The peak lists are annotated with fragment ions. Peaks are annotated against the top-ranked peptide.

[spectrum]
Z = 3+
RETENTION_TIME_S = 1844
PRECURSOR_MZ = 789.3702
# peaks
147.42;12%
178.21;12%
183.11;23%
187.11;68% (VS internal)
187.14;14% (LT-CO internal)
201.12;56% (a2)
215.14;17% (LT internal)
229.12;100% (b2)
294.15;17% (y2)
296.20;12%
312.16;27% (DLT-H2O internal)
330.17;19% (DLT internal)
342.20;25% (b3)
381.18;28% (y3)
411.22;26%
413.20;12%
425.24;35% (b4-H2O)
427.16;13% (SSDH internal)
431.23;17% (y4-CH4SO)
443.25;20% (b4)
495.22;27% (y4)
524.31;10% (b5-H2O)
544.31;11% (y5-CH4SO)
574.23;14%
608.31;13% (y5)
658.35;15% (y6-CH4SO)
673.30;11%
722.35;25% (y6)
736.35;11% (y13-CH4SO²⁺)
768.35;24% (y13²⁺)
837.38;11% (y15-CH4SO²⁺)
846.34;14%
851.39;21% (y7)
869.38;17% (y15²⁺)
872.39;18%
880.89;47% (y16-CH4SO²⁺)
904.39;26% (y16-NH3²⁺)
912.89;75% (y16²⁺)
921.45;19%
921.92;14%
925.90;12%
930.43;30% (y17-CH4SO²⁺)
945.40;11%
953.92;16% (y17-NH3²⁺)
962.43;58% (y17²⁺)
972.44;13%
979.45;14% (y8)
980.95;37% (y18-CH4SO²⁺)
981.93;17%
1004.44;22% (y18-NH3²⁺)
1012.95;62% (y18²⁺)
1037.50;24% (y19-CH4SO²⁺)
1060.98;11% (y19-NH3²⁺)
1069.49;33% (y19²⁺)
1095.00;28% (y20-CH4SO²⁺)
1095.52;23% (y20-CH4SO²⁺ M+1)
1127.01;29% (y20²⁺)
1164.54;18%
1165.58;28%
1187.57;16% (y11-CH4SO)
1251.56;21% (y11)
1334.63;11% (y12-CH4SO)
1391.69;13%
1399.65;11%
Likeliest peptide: IDLTVSSDHFSGQQENLNSM[+15.9949]K
Confidence in the match: almost certain
Alternative assignments: none found
Mods: oxidation on M20
Formula: C98H156N28O38S
Monoisotopic mass: 2365.0856 Da
Mass error: +1.3 ppm
Explained intensity: 80%
Residues whose order the peaks leave open: S7-D8, H9-F10, S11-Q13, M20-K21

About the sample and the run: Conditions of this sample: run type: standard; material: synthetic tryptic peptide pool. Instrument = Orbitrap Fusion ETD; fragmentation = HCD. Material: synthetic peptides.